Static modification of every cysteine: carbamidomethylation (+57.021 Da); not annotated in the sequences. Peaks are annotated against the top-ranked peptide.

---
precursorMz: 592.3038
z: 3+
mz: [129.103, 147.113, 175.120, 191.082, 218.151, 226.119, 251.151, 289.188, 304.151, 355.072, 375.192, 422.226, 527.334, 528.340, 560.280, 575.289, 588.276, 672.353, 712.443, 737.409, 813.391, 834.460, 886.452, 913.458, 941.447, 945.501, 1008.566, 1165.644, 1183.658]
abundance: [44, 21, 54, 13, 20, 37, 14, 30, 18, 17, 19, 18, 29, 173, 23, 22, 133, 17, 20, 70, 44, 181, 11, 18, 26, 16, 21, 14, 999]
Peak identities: y1 = 175.120; a6 = 560.280; b6 = 588.276; y7 = 737.409; b8 = 813.391; y8 = 834.460; a9 = 913.458; b9 = 941.447; y9-NH3 = 945.501
Top candidate: RGSSAEPQQPPATHGVR
ID confidence: 90%
Calculated mass: 1773.8870 Da
Intensity explained: 27%
Source protein: Sensory transduction protein regX3 (regX2, A0ABY3Z6H5)
Residues: 119-135
Observed mass: 1773.890 Da
Order not fixed by the main ion series: R1-E6, P7-Q8, P11-V16

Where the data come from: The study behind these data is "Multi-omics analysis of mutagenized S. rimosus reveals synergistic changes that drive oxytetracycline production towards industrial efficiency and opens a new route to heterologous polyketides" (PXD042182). Source species: Streptomyces rimosus subsp. rimosus. Conditions of this sample: material: cells. The protein sample was treated with trypsin for digestion. Measurements were performed with Q Exactive HF as the instrument. Fragment m/z values are singly charged equivalents where a charge could be assigned, and as recorded otherwise.